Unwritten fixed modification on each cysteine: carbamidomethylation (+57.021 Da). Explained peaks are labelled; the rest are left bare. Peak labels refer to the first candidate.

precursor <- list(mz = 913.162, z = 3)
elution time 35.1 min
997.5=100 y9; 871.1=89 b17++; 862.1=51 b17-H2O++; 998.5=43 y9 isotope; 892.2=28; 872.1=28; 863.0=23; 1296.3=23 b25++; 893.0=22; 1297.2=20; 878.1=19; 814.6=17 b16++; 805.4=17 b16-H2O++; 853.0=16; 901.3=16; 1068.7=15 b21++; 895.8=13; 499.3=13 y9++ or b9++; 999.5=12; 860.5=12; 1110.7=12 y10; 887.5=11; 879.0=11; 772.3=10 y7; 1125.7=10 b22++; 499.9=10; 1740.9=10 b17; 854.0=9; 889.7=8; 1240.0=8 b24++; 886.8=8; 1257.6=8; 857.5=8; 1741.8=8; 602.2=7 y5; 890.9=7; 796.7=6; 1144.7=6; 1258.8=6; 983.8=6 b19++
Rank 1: VRLEGNVIDASIGDSTLPQGINDIIK
Match confidence: probable, 90%
Other candidates: none
Chemical formula: C118H201N33O41; Monoisotopic mass: 2736.4658 Da; Cleavages seen: 7 of 25; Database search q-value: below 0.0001; Residues whose order the peaks leave open: V1-T16, P18-Q19, G20-I21, D23-I24

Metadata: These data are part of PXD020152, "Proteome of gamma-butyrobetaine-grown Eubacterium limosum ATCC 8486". Sampled organism(s): Eubacterium limosum. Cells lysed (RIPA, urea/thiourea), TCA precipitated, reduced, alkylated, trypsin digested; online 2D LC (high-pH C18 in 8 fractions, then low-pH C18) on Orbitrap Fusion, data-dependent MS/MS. Recorded for this sample: strain: ATCC 8486; genome: CP019962.1; material: cells; treatment: gamma-butyrobetaine as growth substrate; dose: 50 mM; medium: defined anaerobic low salt medium. Proteolysis was carried out with trypsin. The peptides were measured on Orbitrap Fusion. Fragments were measured at unit resolution, so match them within 0.5 m/z.